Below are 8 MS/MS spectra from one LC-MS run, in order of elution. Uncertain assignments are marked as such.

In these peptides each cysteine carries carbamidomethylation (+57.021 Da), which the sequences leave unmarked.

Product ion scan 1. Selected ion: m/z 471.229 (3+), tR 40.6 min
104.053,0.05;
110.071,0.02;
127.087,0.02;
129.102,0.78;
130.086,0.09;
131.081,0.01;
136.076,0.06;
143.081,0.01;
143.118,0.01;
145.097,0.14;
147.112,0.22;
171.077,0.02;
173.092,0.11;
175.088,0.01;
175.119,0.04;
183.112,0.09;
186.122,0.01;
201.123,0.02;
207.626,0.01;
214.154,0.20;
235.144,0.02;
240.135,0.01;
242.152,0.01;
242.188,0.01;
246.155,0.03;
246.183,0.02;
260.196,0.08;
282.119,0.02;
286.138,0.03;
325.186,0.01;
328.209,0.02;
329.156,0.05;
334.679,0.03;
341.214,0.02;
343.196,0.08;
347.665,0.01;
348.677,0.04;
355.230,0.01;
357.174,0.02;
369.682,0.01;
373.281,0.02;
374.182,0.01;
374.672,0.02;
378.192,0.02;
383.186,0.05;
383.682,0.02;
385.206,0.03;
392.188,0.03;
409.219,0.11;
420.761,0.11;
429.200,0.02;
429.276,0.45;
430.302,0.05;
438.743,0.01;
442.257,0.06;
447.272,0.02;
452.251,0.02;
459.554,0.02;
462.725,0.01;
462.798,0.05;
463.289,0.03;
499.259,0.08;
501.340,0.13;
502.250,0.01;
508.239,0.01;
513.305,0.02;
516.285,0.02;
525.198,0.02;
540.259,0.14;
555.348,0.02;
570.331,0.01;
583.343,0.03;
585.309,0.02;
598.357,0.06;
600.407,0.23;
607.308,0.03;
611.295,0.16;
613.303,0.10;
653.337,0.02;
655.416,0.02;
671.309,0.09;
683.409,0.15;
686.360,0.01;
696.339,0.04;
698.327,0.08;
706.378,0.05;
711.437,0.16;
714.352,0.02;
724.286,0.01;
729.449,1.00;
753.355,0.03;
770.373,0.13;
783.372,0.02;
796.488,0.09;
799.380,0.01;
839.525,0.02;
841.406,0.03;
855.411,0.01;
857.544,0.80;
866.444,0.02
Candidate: RGDIGNTSAMYAR - 0.90
Explained intensity: 14% | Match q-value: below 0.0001
Explained peaks: [(175.119, "y1"), (246.155, "y2"), (409.219, "y3"), (540.259, "y4"), (611.295, "y5"), (698.327, "y6"), (799.380, "y7"), (329.156, "b3"), (499.259, "b5"), (613.303, "b6"), (714.352, "b7"), (392.188, "y3-NH3"), (696.339, "b7-H2O"), (348.677, "b7-H2O²⁺"), (783.372, "b8-H2O"), (585.309, "a6"), (686.360, "a7"), (104.053, "Imm-M"), (136.076, "Imm-Y")]
Apparently also in the isolation window: TAVYM[Oxidation]DVK (2+, m/z 471.73): y1 147.112, b2 173.092, y2 246.183, y4 508.239, y5 671.309, y6 770.373, y7 841.406

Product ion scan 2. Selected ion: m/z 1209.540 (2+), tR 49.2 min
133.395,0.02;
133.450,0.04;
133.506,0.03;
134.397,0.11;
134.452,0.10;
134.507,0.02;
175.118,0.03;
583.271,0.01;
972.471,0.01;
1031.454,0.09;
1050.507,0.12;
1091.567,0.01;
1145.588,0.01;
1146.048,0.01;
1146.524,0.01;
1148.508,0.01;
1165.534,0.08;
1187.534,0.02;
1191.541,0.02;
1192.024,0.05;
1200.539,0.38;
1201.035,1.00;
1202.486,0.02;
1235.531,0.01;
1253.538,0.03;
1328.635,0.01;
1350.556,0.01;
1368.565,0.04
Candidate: QVEGVGYNQYDDSMTASQNRR - 0.60
Explained peaks: [(175.118, "y1"), (1050.507, "y9"), (1165.534, "y10"), (583.271, "y10²⁺"), (1031.454, "y18²⁺"), (1253.538, "b11"), (1368.565, "b12"), (1148.508, "y10-NH3"), (1235.531, "b11-H2O"), (1350.556, "b12-H2O"), (1200.539, "prec-H2O²⁺"), (1201.035, "prec-H2O²⁺+i")]

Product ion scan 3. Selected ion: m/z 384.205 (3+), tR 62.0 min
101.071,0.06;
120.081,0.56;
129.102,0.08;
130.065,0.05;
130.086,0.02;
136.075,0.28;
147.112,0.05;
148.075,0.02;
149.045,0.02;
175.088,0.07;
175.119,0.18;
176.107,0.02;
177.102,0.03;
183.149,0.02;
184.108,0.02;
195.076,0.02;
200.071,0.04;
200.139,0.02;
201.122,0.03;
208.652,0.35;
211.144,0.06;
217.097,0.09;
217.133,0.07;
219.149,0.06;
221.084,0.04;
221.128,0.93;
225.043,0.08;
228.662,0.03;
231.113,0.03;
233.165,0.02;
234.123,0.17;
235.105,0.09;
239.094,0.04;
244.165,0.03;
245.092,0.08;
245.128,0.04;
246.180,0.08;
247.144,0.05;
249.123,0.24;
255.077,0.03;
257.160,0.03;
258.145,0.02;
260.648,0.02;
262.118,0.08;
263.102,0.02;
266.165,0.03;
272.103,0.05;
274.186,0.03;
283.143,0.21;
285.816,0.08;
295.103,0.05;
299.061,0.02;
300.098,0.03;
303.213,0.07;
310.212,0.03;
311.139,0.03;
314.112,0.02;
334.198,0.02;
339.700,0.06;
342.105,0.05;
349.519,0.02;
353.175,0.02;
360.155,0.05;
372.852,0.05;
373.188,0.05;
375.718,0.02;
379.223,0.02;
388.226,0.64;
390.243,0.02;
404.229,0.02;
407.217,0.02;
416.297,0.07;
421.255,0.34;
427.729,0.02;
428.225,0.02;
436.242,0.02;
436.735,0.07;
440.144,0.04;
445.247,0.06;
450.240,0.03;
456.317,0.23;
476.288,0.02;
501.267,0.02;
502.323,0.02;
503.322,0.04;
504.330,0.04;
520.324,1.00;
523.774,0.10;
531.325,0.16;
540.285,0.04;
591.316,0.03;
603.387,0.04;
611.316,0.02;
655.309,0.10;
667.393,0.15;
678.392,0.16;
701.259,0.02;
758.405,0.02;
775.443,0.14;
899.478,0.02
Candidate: NFNPFDLKR - 0.99
Explained intensity: 33% | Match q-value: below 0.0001
Explained peaks: [(175.119, "y1"), (303.213, "y2"), (416.297, "y3"), (208.652, "y3²⁺"), (531.325, "y4"), (266.165, "y4²⁺"), (678.392, "y5"), (339.700, "y5²⁺"), (775.443, "y6"), (388.226, "y6²⁺"), (445.247, "y7²⁺"), (262.118, "b2"), (200.139, "y3-NH3²⁺"), (257.160, "y4-H2O²⁺"), (379.223, "y6-H2O²⁺"), (436.242, "y7-H2O²⁺"), (436.735, "y7-NH3²⁺"), (245.092, "b2-NH3"), (234.123, "a2"), (360.155, "PFD internal"), (120.081, "Imm-F")]

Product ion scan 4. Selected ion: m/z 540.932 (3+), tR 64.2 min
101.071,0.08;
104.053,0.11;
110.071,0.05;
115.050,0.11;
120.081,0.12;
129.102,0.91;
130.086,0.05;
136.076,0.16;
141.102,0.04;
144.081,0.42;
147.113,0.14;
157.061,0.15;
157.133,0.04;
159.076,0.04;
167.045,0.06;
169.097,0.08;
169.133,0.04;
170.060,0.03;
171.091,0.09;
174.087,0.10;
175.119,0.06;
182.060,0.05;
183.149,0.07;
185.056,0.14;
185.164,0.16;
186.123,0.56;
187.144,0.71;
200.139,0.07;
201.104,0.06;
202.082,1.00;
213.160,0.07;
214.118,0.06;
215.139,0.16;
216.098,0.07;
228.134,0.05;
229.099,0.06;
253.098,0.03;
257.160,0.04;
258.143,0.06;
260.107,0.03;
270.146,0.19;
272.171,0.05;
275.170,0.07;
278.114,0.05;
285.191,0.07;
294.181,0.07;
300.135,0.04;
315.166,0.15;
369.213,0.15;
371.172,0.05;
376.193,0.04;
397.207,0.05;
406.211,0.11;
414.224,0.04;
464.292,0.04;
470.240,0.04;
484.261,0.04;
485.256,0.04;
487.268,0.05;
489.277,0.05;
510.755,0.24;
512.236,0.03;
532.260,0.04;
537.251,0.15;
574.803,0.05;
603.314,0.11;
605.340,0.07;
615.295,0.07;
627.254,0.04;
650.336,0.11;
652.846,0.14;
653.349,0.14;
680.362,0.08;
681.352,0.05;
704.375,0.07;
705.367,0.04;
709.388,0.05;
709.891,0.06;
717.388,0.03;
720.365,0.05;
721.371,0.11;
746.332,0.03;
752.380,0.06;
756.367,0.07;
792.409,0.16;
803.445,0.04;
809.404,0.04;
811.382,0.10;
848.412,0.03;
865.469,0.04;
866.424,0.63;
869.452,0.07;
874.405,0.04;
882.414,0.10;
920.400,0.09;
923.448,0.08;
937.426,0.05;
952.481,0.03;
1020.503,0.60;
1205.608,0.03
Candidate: KMQVPMDADGYIPR - 0.90
Explained intensity: 6% | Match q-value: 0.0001
Explained peaks: [(175.119, "y1"), (272.171, "y2"), (605.340, "y5"), (720.365, "y6"), (487.268, "b4"), (371.172, "b3-NH3"), (470.240, "b4-NH3"), (101.071, "Imm-Q"), (104.053, "Imm-M"), (136.076, "Imm-Y")]
Apparently also in the isolation window: SNIVGKPMAALMMQK (3+, m/z 540.29): y1 147.113, b2 202.082, y2 275.170, b3 315.166, y3 406.211, y4 537.251, y5 650.336, y6 721.371, y7 792.409, y8 923.448, y9 1020.503

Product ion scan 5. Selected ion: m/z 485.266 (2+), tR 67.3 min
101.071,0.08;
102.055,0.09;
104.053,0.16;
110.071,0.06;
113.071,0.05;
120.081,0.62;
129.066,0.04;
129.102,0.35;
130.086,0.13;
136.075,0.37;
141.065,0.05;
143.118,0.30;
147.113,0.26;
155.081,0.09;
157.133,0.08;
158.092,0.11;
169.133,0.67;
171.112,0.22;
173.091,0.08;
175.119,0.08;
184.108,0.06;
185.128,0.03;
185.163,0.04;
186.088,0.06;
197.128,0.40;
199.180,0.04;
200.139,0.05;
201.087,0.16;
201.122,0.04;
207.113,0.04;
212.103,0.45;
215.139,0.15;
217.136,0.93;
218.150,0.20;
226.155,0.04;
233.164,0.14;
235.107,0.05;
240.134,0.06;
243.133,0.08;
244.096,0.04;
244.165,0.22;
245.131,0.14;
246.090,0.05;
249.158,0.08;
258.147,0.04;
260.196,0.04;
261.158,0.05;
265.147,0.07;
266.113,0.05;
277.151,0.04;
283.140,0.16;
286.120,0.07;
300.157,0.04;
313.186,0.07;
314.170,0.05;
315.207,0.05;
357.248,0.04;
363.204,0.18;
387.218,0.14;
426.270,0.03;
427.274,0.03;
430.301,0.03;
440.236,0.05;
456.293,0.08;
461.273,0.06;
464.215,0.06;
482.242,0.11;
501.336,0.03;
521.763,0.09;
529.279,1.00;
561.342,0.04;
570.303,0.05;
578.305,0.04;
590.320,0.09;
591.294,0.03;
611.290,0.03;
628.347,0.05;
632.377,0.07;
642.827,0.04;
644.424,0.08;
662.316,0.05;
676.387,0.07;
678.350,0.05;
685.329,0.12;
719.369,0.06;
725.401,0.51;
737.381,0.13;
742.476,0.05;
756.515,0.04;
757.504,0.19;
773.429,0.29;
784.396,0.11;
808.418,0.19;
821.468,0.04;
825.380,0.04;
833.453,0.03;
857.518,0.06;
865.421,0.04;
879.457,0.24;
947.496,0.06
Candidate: MIPVPGMPK - 0.95
Explained intensity: 32% | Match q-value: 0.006
Explained peaks: [(147.113, "y1"), (244.165, "y2"), (529.279, "y5"), (628.347, "y6"), (725.401, "y7"), (363.204, "y7²⁺"), (245.131, "b2"), (129.102, "y1-H2O"), (130.086, "y1-NH3"), (226.155, "y2-H2O"), (217.136, "a2"), (286.120, "PGM internal"), (482.242, "PVPGM internal"), (104.053, "Imm-M")]
Apparently also in the isolation window: VAELYAAFEKDAK (3+, m/z 485.59): b2 171.112, y2 218.150, b3 300.157, y4 461.273, y6 737.381, y7 808.418, y8 879.457

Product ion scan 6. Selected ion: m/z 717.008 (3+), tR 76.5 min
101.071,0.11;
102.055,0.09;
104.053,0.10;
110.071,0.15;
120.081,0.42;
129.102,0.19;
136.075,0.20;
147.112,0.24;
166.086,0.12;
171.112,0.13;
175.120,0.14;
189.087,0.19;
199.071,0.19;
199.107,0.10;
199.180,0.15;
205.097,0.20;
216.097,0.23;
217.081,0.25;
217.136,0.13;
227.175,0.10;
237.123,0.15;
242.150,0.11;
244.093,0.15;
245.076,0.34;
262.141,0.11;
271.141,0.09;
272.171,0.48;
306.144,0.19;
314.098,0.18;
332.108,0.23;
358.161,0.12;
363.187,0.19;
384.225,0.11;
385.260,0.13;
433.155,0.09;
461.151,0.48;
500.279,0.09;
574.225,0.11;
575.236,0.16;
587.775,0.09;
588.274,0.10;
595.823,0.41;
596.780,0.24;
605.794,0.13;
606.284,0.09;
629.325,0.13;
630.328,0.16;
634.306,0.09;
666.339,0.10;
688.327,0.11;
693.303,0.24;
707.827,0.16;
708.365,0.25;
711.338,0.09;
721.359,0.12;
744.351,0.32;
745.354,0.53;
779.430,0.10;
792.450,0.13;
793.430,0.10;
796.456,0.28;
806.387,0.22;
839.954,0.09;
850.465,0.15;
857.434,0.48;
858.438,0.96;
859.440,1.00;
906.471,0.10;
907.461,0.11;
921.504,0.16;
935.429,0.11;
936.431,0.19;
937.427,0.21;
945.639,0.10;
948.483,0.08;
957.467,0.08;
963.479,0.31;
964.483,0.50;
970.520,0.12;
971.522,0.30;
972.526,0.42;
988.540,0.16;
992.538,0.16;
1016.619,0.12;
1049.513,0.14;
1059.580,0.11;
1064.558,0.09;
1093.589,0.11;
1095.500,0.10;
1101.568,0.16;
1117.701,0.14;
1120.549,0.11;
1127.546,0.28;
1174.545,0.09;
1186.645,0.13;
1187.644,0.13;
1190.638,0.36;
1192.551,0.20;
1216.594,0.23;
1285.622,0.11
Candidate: LLNTMDPTAPGTMISNDTEK - 0.90
Explained intensity: 13% | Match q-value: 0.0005
Explained peaks: [(147.112, "y1"), (693.303, "y6"), (806.387, "y7"), (937.427, "y8"), (1095.500, "y10"), (1192.551, "y11"), (596.780, "y11²⁺"), (227.175, "b2"), (688.327, "b6"), (957.467, "b9"), (129.102, "y1-H2O"), (1174.545, "y11-H2O"), (587.775, "y11-H2O²⁺"), (199.180, "a2"), (711.338, "prec-NH3³⁺"), (102.055, "Imm-E"), (104.053, "Imm-M"), (588.274, "y11-H2O²⁺+i")]
Apparently also in the isolation window: DTDEILDEDIPR (2+, m/z 715.83): y1 175.120, b2 217.081, y2 272.171, b3 332.108, b4 461.151, y4 500.279, y5 629.325, y6 744.351, y7 857.434, y8 970.520

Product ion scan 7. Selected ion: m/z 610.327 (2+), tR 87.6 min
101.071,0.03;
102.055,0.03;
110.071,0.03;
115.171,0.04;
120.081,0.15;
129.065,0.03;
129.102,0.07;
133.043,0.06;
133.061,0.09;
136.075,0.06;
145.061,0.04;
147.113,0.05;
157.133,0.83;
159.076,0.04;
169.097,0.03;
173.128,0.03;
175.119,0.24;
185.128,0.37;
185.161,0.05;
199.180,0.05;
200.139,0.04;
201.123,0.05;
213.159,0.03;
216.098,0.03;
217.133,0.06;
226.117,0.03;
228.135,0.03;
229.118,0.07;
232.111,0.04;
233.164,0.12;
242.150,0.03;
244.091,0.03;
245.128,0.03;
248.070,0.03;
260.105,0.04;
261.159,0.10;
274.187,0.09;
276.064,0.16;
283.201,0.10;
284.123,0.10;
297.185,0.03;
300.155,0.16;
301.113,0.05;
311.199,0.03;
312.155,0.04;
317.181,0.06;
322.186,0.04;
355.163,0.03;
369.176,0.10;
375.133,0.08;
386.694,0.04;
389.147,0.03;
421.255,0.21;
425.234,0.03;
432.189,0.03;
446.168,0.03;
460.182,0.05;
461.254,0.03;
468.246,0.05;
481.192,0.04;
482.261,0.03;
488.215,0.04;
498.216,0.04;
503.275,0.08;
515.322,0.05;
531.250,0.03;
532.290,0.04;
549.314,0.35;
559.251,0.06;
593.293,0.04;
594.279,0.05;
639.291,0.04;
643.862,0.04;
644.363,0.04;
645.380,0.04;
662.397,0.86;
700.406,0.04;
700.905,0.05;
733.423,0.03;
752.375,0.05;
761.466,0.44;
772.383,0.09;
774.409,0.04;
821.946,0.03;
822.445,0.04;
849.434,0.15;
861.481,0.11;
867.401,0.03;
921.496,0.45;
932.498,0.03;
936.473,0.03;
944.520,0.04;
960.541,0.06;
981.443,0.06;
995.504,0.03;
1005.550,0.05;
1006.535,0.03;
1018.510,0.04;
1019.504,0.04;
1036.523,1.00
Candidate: ALNCVLQFVR - 0.90
Explained intensity: 46% | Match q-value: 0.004
Explained peaks: [(175.119, "y1"), (274.187, "y2"), (421.255, "y3"), (549.314, "y4"), (662.397, "y5"), (761.466, "y6"), (921.496, "y7"), (461.254, "y7²⁺"), (185.128, "b2"), (532.290, "y4-NH3"), (1018.510, "y8-NH3"), (157.133, "a2"), (200.139, "LN-CO internal"), (213.159, "VL internal"), (228.135, "LN internal"), (232.111, "CV-CO internal"), (242.150, "LQ internal"), (260.105, "CV internal"), (101.071, "Imm-Q"), (120.081, "Imm-F"), (133.043, "Imm-C(cam)")]

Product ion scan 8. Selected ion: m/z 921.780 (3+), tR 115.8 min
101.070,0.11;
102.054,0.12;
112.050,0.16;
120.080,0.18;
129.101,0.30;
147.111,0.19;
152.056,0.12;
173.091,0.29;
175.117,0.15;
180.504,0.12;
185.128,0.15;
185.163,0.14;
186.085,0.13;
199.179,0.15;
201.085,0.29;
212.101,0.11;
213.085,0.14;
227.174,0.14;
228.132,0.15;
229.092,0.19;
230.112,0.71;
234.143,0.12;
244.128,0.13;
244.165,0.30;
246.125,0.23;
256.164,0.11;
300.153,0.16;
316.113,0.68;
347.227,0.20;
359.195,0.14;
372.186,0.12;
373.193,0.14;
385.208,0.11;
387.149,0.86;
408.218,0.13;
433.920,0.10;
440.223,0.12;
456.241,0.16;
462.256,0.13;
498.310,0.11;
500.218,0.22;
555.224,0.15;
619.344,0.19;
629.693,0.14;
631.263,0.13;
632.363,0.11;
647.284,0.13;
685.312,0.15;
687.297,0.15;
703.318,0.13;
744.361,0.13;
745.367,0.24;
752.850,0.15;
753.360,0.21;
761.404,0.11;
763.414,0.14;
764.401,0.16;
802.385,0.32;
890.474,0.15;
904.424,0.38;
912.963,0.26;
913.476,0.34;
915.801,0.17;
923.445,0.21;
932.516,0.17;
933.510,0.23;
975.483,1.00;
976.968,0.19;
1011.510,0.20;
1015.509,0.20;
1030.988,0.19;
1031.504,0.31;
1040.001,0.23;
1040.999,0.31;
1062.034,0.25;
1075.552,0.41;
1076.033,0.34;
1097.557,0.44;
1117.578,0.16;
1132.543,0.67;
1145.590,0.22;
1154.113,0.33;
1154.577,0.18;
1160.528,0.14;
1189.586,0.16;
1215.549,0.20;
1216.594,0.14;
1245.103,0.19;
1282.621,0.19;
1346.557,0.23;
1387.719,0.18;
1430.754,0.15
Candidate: AEDAINAEPLCEVAYNNKEGIDLSK - 0.99
Explained intensity: 31% | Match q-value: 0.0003
Explained peaks: [(147.111, "y1"), (234.143, "y2"), (347.227, "y3"), (462.256, "y4"), (632.363, "y6"), (761.404, "y7"), (1117.578, "y10"), (975.483, "y17²⁺"), (1040.001, "y18²⁺"), (1132.543, "y20²⁺"), (201.085, "b2"), (316.113, "b3"), (387.149, "b4"), (685.312, "b7"), (129.101, "y1-H2O"), (1030.988, "y18-H2O²⁺"), (173.091, "a2"), (300.153, "DAI internal"), (372.186, "NKE internal"), (500.218, "EPLC internal"), (102.054, "Imm-E")]

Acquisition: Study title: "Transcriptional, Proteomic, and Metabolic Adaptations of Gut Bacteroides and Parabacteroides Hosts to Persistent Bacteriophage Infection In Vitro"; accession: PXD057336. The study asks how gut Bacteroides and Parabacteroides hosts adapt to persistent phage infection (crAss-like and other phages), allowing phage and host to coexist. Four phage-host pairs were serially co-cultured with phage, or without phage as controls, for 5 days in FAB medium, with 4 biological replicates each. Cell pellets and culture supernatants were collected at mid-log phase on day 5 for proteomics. Enzyme used for proteolysis: trypsin. The measurements used Orbitrap Exploris 480 as the mass spectrometer and HCD for fragmentation.